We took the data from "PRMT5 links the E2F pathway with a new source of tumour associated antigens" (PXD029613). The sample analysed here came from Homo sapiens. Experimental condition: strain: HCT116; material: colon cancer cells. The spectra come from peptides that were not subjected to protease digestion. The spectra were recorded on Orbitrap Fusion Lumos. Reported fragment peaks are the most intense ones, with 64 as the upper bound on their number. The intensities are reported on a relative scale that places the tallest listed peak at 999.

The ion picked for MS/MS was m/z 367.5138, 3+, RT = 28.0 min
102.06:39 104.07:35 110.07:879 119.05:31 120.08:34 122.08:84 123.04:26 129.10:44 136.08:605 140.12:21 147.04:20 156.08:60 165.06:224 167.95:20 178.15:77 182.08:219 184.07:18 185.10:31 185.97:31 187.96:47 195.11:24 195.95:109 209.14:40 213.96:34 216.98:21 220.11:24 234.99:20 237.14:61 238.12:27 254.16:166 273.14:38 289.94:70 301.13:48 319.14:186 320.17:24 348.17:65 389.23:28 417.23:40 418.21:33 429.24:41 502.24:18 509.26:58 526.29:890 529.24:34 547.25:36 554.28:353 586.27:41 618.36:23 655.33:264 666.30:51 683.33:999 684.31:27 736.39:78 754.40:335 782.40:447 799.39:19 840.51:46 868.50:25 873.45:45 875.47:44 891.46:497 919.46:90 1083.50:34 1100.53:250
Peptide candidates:
* PRYHEVHY: 99%
Formula: C51H69N15O13
Explained intensity: 80%
Backbone bonds with an ion: 7 of 7
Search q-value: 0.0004
Neutral mass: 1099.520 Da
Residues the ladder does not order: none
Fragment matches: 683.33: b_5; 526.29: a_4; 110.07: immonium H; 136.08: immonium Y; 891.46: a_7; 782.40: b_6; 554.28: b_4; 754.40: a_6; 655.33: a_5; 1100.53: p; 182.08: y_1; 319.14: y_2; 254.16: b_2; 919.46: b_7; 237.14: b_2-NH3; 666.30: b_5-NH3; 301.13: y_2-H2O; 586.27: int RYHE; 417.23: b_3; 102.06: immonium E; 547.25: y_4; 529.24: y_4-H2O; 418.21: y_3; 389.23: a_3; 684.31: y_5; 320.17: int RY; 502.24: y_7^2+